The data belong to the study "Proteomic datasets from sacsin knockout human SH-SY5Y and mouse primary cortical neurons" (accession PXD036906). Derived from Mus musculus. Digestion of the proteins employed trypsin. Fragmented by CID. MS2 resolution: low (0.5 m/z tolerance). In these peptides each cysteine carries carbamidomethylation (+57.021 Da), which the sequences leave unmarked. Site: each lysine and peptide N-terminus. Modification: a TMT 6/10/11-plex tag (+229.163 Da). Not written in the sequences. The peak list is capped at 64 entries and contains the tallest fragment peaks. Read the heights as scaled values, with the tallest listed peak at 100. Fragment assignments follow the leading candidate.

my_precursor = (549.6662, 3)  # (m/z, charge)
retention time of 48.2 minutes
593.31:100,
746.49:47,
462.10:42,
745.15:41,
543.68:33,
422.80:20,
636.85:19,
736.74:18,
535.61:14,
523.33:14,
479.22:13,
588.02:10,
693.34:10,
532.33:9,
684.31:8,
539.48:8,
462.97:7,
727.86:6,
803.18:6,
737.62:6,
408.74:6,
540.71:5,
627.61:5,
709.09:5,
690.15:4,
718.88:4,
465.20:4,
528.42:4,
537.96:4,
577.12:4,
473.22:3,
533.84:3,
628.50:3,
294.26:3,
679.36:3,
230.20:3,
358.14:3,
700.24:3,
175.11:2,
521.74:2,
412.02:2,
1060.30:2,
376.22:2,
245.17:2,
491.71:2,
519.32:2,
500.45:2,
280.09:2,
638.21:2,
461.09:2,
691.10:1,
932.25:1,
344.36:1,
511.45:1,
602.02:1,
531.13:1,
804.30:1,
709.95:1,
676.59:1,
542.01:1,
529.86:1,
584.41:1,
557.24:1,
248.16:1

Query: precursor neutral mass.
The value is 1645.977 Da, the product of (m/z − 1.00728) and 3.

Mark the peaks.
y1 +R: 175.11
y4 +SIS: 462.10
y5 +D: 577.12
y6 +I: 690.15
y7 +L: 803.18
y9 +QE: 1060.30
b1^2 +K: 294.26
b3^2 +QE: 422.80
b4^2 +L: 479.22
b5^2 +I: 535.61
b6^2 +D: 593.31
b7^2 +S: 636.85
b8^2 +I: 693.34
b9^2 +S: 736.74
y9-H2O^2: 521.74
b8-H2O^2: 684.31
b9-H2O^2: 727.86
precursor-H2O^3: 543.68
y4 iso1: 462.97
y6 iso1: 691.10
y7 iso1: 804.30

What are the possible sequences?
{"KQELIDSISR": "99%"}

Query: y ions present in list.
y1, y4, y5, y6, y7 and y9.